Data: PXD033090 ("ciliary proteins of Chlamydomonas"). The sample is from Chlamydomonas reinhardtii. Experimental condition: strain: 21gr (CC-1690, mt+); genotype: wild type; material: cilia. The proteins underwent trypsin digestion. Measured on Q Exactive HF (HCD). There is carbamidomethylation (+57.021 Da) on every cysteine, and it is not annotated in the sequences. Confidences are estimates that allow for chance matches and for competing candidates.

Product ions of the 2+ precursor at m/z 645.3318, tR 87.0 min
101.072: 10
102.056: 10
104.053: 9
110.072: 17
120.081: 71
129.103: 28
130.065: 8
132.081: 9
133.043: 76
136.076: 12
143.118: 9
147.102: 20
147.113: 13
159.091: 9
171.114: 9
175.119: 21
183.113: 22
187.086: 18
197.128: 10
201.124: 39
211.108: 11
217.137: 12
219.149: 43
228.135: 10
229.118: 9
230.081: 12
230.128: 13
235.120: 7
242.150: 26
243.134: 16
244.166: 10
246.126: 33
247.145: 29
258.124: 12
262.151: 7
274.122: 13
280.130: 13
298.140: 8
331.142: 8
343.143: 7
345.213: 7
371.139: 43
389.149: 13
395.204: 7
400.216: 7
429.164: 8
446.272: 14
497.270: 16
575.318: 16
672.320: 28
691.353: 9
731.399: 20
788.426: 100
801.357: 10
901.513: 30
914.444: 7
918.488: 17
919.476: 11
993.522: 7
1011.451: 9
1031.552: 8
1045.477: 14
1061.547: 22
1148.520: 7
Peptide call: EVCLGGVEALSR
P(correct): 0.99
Calculated monoisotopic mass: 1288.6445 Da
Matched intensity: 39%
Bonds covered: 8 of 11
Organism: Chlamydomonas reinhardtii
Labelled peaks: 102.056 a1+, 133.043 immonium C(cam), 175.119 y1+, 201.124 a2+, 211.108 b2-H2O+, 228.135 internal-LGG, 229.118 b2+, 262.151 y2+, 331.142 internal-CLG, 371.139 b3-H2O+, 389.149 b3+, 446.272 y4+, 575.318 y5+, 731.399 y7+, 788.426 y8+, 901.513 y9+, 1061.547 y10+